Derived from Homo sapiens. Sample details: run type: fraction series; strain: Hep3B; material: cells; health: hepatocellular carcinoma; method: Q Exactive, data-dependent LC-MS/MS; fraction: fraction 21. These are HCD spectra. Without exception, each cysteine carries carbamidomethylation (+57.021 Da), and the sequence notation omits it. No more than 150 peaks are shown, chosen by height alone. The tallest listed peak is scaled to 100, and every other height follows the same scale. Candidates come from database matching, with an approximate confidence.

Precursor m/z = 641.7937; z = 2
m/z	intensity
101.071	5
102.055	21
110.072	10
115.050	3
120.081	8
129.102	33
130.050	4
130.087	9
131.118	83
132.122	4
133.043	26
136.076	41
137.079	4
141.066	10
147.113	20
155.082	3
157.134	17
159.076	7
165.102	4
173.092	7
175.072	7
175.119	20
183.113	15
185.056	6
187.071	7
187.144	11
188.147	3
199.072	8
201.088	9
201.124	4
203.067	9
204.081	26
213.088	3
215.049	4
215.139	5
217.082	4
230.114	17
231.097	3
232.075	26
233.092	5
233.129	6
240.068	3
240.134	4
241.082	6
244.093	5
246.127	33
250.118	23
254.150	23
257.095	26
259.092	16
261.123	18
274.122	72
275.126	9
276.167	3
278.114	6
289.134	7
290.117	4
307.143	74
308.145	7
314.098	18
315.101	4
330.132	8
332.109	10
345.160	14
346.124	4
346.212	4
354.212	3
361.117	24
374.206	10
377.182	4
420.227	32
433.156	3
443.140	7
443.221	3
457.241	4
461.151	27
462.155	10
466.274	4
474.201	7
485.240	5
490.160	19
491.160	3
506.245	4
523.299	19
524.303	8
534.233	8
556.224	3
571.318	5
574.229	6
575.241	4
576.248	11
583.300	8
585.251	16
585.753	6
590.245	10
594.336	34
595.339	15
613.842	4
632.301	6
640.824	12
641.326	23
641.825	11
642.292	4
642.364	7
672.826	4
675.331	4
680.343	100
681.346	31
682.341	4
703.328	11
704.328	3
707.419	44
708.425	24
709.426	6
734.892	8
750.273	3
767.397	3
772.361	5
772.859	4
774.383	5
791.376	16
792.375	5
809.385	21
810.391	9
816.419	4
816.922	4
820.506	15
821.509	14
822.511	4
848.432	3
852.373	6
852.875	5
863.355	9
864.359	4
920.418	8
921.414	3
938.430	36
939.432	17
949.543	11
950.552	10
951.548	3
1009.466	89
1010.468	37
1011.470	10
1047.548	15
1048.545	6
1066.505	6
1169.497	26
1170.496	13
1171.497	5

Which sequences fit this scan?
ICAEEPYICK
ID confidence: 0.99

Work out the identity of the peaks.
102.06 → imm E
129.10 → y1-18
130.09 → y1-17
133.04 → imm C(cam)
136.08 → imm Y
137.08 → imm Y iso1
147.11 → y1
173.09 → AE-28 internal
201.09 → AE internal
204.08 → CA-28 internal
231.10 → EE-28 internal
232.08 → CA internal
233.13 → PY-28 internal
241.08 → EE-18 internal
246.13 → a2
259.09 → EE internal
261.12 → PY internal
274.12 → b2
275.13 → b2 iso1
289.13 → y2-18
290.12 → y2-17
307.14 → y2
308.15 → y2 iso1
330.13 → AEE internal
345.16 → b3
361.12 → CAE internal
374.21 → PYI internal
420.23 → y3
474.20 → b4
490.16 → CAEE internal
491.16 → CAEE internal iso1
576.25 → y9-18^2
585.25 → y9^2
585.75 → y9^2 iso1
680.34 → y5
681.35 → y5 iso1
791.38 → y6-18
792.38 → y6-18 iso1
809.39 → y6
810.39 → y6 iso1
863.36 → b7
864.36 → b7 iso1
920.42 → y7-18
921.41 → y7-18 iso1
938.43 → y7
939.43 → y7 iso1
1009.47 → y8
1010.47 → y8 iso1
1011.47 → y8 iso2
1169.50 → y9
1170.50 → y9 iso1
1171.50 → y9 iso2

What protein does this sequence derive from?
GMP synthase [glutamine-hydrolyzing] (GMPS, P49915), residues 448 to 457.

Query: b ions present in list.
b2, b3, b4 and b7.

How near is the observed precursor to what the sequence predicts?
Theoretical m/z 641.7939; mass error -0.4 ppm.

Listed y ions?
y1, y2, y3, y5, y6, y7, y8 and y9.